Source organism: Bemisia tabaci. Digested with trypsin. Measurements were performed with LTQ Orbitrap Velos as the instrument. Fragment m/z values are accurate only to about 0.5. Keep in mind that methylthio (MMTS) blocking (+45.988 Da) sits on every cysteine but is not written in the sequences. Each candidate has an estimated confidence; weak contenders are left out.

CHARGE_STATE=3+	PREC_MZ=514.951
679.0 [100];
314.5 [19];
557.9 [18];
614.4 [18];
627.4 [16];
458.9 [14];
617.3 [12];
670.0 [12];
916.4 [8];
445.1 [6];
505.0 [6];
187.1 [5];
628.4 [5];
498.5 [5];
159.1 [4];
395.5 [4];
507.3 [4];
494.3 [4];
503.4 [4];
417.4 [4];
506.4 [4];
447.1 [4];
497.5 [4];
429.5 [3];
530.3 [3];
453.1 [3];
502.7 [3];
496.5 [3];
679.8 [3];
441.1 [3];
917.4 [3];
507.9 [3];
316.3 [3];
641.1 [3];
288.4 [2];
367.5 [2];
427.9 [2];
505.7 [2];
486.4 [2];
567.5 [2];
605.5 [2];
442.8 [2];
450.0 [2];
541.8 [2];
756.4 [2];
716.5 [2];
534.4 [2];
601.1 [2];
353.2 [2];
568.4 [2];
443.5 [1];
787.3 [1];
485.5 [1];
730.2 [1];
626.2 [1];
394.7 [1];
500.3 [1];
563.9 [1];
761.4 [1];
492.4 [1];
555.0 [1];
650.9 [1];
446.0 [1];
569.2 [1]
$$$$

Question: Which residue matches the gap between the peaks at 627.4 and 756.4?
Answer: Observed difference: 129.0. Matching residue: glutamate (E). Residue mass: 129.0.

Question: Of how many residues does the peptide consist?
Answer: Residue count: 13.

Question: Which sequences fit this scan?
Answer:
1) SVELTEKEPLELR | 99%

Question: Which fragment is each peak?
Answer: {"y11²⁺": 679.0, "y5²⁺": 314.5, "y9²⁺": 557.9, "y10²⁺": 614.4, "y5": 627.4, "b8²⁺": 458.9, "y11-H2O²⁺": 670.0, "b8": 916.4, "b2": 187.1, "a2": 159.1, "b8+i": 917.4, "y6": 756.4}

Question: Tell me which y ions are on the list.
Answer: y5, y6, y9, y10 and y11.